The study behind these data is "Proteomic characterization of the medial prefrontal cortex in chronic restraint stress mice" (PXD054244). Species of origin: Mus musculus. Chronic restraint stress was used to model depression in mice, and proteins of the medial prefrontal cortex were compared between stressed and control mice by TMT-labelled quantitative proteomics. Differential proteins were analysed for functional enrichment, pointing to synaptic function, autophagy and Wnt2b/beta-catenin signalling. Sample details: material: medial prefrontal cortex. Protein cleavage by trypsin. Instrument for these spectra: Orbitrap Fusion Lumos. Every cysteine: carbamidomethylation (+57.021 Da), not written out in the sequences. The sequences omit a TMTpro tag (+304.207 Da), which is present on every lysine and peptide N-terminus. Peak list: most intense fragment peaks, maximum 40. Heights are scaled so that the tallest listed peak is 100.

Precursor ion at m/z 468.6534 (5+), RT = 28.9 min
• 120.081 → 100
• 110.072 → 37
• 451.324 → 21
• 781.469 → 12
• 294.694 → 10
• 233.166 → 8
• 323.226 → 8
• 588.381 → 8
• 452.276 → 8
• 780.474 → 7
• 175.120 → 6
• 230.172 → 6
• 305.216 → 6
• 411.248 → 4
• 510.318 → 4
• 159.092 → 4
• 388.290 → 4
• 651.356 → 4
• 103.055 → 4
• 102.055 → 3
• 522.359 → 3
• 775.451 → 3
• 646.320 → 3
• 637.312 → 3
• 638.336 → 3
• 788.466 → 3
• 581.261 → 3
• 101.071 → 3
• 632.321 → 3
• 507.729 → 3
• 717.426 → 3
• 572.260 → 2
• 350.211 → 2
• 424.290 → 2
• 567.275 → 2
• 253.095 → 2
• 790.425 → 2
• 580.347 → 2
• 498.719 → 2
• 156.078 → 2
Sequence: FLQDHGSDSFLAEHK
How sure: highly likely, 90%
Mods: only the fixed ones
Molecular formula: C93[13C]14H161N23[15N]4O31
Calculated mass: 2338.2203 Da
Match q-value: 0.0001
Source protein: Peptidyl-prolyl cis-trans isomerase FKBP3 (Fkbp3, Q62446)
Location: 28-42
Organism: Mus musculus
Measured neutral mass: 2338.231 Da
Residues the ladder does not order: F1-S9, F10-L11
Fragment assignments: 451.324 [y1 +K] | 588.381 [y2 +H] | 294.694 [y2^2] | 717.426 [y3 +E] | 788.466 [y4 +A] | 350.211 [y6^3 +FL] | 646.320 [b9^2] | 637.312 [b9-H2O^2] | 424.290 [a1] | 253.095 [int DH] | 101.071 [Imm-Q] | 102.055 [Imm-E] | 110.072 [Imm-H] | 120.081 [Imm-F] | 305.216 [tag ion]